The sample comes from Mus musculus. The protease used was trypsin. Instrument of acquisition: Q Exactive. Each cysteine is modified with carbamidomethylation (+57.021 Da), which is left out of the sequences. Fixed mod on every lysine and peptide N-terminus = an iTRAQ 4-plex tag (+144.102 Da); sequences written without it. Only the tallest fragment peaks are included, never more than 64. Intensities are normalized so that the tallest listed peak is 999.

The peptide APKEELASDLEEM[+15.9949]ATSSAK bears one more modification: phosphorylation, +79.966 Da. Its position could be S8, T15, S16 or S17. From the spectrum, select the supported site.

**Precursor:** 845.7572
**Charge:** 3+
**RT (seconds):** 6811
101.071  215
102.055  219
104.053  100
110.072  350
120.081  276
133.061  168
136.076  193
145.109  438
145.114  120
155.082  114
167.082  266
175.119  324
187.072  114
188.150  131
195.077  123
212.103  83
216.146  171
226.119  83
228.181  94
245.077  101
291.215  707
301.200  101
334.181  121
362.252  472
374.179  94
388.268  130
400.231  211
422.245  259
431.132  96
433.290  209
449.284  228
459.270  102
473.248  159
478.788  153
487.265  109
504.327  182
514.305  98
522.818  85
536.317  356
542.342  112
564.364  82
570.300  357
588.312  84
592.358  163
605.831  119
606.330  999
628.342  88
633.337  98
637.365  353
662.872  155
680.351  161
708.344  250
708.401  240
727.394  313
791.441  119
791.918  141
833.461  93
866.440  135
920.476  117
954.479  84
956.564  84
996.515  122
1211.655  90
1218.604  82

With the modification at S8, the peptide reads APKEELAS[+79.9663]DLEEM[+15.9949]ATSSAK. S8 fits y5 at 637.365 and y6 at 708.401; the alternative, T15, fails to. There is a fit between y4 at 536.317, y5 at 637.365 and y6 at 708.401 and S8, and none between y4 at 536.317, y5 at 637.365 and y6 at 708.401 and S16. There is a fit between y4 at 536.317, y5 at 637.365 and y6 at 708.401 and S8, and none between y4 at 536.317, y5 at 637.365 and y6 at 708.401 and S17.

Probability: 90%
Fragment annotation: 291.215 y1, 362.252 y2, 449.284 y3, 536.317 y4, 637.365 y5, 708.401 y6, 216.146 b1, 422.245 b5²⁺, 956.564 b6, 478.788 b6²⁺, 514.305 b7²⁺, 791.441 y7-CH4SO, 920.476 y8-CH4SO, 1211.655 b9-H3PO4, 606.330 b9-H3PO4²⁺, 662.872 b10-H3PO4²⁺, 727.394 b11-H3PO4²⁺, 791.918 b12-H3PO4²⁺, 188.150 a1, 628.342 int PKEE, 102.055 imm. E, 104.053 imm. M, 145.109 whole tag